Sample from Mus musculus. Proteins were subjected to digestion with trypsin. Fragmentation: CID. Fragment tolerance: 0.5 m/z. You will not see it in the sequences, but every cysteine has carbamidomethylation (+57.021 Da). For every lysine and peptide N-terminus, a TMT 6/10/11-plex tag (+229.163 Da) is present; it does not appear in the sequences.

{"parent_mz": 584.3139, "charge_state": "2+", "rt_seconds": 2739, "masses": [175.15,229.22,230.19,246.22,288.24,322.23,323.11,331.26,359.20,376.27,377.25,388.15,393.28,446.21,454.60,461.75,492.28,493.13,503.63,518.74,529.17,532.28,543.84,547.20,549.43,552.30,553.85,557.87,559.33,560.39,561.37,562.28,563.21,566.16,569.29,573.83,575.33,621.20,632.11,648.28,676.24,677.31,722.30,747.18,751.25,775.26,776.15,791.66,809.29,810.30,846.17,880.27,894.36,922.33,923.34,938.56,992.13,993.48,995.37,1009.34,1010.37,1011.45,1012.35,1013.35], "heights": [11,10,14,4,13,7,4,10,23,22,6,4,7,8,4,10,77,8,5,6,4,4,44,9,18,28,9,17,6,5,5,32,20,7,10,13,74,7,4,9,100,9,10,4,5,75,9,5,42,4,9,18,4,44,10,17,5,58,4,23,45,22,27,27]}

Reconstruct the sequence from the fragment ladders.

The precursor's neutral mass is 1166.613 Da, given m/z 584.3139 and charge 2+.

In the y series, reading runs from the C-terminus and begins at water plus a proton (19.018):
y1 175.15: +156.13 = R
y2 246.22: +71.07 = A
y3 393.28: +147.06 = F
y4 492.28: +99.00 = V
y5 621.20: +128.92 = E
y6 722.30: +101.10 = T
y7 809.29: +86.99 = S
Whole peptide (MH+) minus the last y ion: 358.33 = E with the terminal +229.16

We read the b series from the N-terminus, starting from a proton (1.007):
b1 359.20: +358.19 = E with the terminal +229.16
b2 446.21: +87.01 = S
b3 547.20: +100.99 = T
b4 676.24: +129.04 = E
b5 775.26: +99.02 = V
b6 922.33: +147.07 = F
b7 993.48: +71.15 = A
(MH+ - H2O) less the final b ion: 156.13 = R

The assignment is ESTEVFAR, and calculation gives its mass as 1166.613 Da.

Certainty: 99%
Interpreted peaks:
175.15	y1
246.22	y2
331.26	a1
359.20	b1
393.28	y3
446.21	b2
492.28	y4
493.13	y4 isotope
529.17	b3-H2O
547.20	b3
575.33	precursor-H2O^2
621.20	y5
648.28	a4
676.24	b4
677.31	b4 isotope
722.30	y6
775.26	b5
776.15	b5 isotope
809.29	y7
810.30	y7 isotope
894.36	a6
922.33	b6
923.34	b6 isotope
993.48	b7